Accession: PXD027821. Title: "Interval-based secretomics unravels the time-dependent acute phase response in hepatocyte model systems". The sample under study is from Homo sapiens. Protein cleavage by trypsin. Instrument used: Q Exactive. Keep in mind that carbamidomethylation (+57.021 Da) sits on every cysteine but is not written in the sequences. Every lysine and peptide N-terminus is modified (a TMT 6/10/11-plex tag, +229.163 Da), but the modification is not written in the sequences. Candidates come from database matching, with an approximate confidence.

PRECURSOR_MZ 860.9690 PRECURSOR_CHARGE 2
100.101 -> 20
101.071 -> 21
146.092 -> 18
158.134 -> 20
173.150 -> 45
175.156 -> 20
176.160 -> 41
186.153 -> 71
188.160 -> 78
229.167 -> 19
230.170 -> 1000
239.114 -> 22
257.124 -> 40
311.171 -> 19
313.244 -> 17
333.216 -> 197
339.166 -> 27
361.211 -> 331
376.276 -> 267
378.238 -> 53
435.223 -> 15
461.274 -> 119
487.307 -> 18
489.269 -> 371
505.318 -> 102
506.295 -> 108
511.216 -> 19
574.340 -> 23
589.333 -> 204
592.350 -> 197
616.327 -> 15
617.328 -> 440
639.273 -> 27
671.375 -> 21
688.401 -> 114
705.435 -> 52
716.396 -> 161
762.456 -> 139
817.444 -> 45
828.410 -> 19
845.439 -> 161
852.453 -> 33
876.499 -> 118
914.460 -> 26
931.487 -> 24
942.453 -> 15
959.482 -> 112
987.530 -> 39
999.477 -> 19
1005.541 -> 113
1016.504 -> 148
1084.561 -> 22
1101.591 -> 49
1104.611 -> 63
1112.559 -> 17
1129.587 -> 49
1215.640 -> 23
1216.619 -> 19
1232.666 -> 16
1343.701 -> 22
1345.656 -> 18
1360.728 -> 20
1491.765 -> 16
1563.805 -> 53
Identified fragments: 376.276 y1, 505.318 y2, 592.350 y3, 705.435 y4, 762.456 y5, 876.499 y6, 1005.541 y7, 1104.611 y8, 1232.666 y9, 1360.728 y10, 361.211 b1, 489.269 b2, 617.328 b3, 716.396 b4, 845.439 b5, 959.482 b6, 1016.504 b7, 1129.587 b8, 1216.619 b9, 1345.656 b10, 487.307 y2-H2O, 574.340 y3-H2O, 688.401 y4-NH3, 987.530 y7-H2O, 1215.640 y9-NH3, 1343.701 y10-NH3, 828.410 b5-NH3, 942.453 b6-NH3, 999.477 b7-NH3, 1112.559 b8-NH3, 333.216 a1, 461.274 a2, 589.333 a3, 817.444 a5, 931.487 a6, 1101.591 a8, 852.453 precursor-NH3^2, 257.124 internal-QQ, 101.071 Imm-Q, 230.170 whole tag
Likeliest peptide: MQQVENGLSEK (99%)
PTMs: only the fixed ones | Molecular formula: C67[13C]8H127N17[15N]2O24S | Error: +0.2 ppm | From protein: Plasma serine protease inhibitor (SERPINA5, P05154) | Location: 275-285 | Protein's organism: Homo sapiens | Neutral mass: 1719.923 Da | Order not shown by the fragments: none